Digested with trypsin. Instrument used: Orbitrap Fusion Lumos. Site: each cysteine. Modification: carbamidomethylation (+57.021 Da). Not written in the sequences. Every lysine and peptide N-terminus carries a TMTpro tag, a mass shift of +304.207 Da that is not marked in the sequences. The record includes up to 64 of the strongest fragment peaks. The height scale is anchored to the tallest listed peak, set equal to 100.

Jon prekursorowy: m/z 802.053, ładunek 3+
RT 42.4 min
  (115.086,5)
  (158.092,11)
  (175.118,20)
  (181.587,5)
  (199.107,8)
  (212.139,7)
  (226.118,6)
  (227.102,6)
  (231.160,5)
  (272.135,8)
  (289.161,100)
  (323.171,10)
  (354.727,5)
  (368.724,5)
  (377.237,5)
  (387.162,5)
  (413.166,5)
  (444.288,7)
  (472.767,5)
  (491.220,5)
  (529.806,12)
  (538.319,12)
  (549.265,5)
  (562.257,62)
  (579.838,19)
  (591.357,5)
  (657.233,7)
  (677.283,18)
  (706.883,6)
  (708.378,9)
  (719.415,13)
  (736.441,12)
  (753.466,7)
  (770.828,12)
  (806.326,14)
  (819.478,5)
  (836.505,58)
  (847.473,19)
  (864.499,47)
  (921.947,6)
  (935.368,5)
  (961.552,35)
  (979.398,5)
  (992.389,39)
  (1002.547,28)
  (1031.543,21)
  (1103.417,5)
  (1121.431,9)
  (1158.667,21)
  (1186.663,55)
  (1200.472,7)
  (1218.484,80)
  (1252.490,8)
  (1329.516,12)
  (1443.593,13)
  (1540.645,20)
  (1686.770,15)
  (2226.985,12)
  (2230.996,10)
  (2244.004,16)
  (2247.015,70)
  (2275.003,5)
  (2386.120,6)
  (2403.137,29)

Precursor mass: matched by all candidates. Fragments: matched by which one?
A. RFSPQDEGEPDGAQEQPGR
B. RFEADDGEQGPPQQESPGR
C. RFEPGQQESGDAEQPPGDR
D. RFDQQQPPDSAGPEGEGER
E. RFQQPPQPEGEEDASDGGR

E
b and y ion matches: 2 for A, 2 for B, 2 for C, 2 for D and 22 for E.

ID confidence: firm
Fragment annotation: 158.092 = y1-NH3, 175.118 = y1, 199.107 = int PE-CO, 226.118 = int QP, 227.102 = int PE, 231.160 = b1++, 272.135 = y3-NH3, 289.161 = y3, 323.171 = int QPP, 368.724 = b3++, 387.162 = y4-NH3, 413.166 = int PEGE, 472.767 = b5-NH3++, 491.220 = y5, 529.806 = b6++, 549.265 = int PPQPE, 562.257 = y6, 591.357 = b2-NH3, 657.233 = int PEGEED, 677.283 = y7, 706.883 = b9++, 719.415 = b3-NH3, 736.441 = b3, 770.828 = y15++, 806.326 = y8, 836.505 = a4, 847.473 = b4-NH3, 864.499 = b4, 921.947 = b13++, 935.368 = y9, 961.552 = b5, 992.389 = y10, 1103.417 = y11-H2O, 1121.431 = y11, 1158.667 = a7, 1186.663 = b7, 1200.472 = y12-H2O, 1218.484 = y12, 1329.516 = y13-NH3, 1443.593 = y14, 1540.645 = y15